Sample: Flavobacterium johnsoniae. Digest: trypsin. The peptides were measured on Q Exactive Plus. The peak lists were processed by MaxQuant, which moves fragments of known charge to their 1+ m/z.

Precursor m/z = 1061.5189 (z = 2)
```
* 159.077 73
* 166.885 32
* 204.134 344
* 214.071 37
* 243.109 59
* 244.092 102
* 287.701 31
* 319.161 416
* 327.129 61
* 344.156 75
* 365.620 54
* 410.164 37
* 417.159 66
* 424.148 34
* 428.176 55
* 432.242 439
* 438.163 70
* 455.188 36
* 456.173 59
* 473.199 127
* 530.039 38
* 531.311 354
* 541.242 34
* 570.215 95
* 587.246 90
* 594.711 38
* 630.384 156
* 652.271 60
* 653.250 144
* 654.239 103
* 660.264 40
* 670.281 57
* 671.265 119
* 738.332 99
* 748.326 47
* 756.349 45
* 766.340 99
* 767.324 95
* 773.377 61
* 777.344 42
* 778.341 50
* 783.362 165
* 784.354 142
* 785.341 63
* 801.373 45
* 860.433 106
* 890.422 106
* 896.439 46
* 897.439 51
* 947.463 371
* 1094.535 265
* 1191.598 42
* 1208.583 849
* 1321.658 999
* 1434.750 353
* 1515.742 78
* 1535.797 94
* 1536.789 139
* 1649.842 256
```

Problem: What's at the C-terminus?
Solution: Lysine (K).

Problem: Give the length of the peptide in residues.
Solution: Length: 20 residues.

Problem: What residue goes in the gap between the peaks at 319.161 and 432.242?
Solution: Subtraction gives 113.081, which matches the residue mass of leucine or isoleucine (L/I) (113.084).

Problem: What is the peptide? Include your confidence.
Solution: TGANENTIINFSDDVVIDGK
Estimated confidence: 0.99

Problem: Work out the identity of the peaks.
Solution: 159.077 [b2], 204.134 [y2], 243.109 [GAN internal], 244.092 [NE internal], 319.161 [y3], 327.129 [b4-17], 344.156 [b4], 417.159 [SDDV internal], 432.242 [y4], 455.188 [b5-18], 456.173 [b5-17], 473.199 [b5], 531.311 [y5], 570.215 [b6-17], 587.246 [b6], 630.384 [y6], 670.281 [b7-18], 671.265 [b7-17], 773.377 [a8], 783.362 [b8-18], 784.354 [b8-17], 801.373 [b8], 860.433 [y8], 896.439 [b9-18], 897.439 [b9-17], 947.463 [y9], 1094.535 [y10], 1208.583 [y11], 1321.658 [y12], 1434.750 [y13], 1535.797 [y14], 1536.789 [y14 13C], 1649.842 [y15]

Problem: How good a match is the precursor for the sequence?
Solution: The expected m/z is 1061.5186, making the error +0.3 ppm.

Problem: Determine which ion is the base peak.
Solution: Assignment for m/z 1321.658: y12, i.e. the last 12 residues (INFSDDVVIDGK), charge 1+.